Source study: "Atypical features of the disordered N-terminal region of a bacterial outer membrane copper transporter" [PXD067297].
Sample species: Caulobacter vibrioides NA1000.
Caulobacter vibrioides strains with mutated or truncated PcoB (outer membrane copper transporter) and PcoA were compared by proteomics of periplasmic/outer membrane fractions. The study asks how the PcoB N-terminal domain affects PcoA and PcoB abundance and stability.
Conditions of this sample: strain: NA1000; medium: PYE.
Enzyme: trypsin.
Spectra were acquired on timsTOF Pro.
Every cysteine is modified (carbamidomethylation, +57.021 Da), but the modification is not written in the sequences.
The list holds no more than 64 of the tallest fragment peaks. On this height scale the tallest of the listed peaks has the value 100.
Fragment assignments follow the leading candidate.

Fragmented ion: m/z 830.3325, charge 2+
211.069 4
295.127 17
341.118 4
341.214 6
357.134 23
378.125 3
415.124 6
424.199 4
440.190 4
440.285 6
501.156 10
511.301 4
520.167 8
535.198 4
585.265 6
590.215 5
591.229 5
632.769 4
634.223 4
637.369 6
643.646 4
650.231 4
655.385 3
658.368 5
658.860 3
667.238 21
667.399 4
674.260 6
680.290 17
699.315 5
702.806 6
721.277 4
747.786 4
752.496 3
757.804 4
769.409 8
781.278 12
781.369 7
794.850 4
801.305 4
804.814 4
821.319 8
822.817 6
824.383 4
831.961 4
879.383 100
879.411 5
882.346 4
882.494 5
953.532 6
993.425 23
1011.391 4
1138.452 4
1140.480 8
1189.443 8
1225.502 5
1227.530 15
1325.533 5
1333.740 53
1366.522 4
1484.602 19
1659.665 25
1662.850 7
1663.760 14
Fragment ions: 295.127 y2; 378.125 int DDF; 415.124 b4-H2O; 440.190 y7(2+); 520.167 b5; 667.238 b6; 674.260 b12-H2O(2+); 747.786 b13-H2O(2+); 781.278 b7; 821.319 parent-H2O(2+); 879.383 y7; 993.425 y8; 1140.480 y9; 1227.530 y10
Top hit: ADDMSFNPTRDDFE
Confidence: likely
Neutral mass: 1658.650 Da